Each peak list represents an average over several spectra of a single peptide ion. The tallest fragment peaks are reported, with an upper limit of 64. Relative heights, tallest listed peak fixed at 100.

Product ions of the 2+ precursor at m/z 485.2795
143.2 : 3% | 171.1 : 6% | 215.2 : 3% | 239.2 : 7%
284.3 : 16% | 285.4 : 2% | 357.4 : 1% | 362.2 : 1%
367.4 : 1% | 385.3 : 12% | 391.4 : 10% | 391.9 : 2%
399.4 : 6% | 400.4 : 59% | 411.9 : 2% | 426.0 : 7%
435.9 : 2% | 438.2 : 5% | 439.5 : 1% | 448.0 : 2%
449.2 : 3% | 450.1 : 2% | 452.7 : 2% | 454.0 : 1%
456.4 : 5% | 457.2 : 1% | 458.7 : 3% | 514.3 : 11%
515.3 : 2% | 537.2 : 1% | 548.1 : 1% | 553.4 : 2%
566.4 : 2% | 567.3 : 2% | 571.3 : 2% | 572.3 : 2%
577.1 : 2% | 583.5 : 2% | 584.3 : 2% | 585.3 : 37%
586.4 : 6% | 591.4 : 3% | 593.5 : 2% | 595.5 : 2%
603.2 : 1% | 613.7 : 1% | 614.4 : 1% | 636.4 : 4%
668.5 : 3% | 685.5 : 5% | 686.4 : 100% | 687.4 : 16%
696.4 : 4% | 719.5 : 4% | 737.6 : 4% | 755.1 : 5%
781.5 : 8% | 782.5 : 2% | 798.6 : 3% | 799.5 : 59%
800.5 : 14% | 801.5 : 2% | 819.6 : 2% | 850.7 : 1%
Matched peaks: 391.4 -> y3 +PFK | 585.3 -> y5 +GH | 686.4 -> y6 +T | 799.5 -> y7 +L | 400.4 -> y7(2+) | 171.1 -> b2 +AV | 284.3 -> b3 +L | 385.3 -> b4 +T | 668.5 -> y6-H2O | 781.5 -> y7-H2O | 143.2 -> a2 | 586.4 -> y5+i | 687.4 -> y6+i | 800.5 -> y7+i
Candidate: AVLTGHPFK [99%]
Modified residues: none
Molecular formula: C46H72N12O11
Cleavages seen: 4 of 8
Protein's organism: Schizosaccharomyces pombe

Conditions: The sample under study is from Schizosaccharomyces pombe. MS/MS fragmentation: CID. MS2 resolution: low (0.5 m/z tolerance).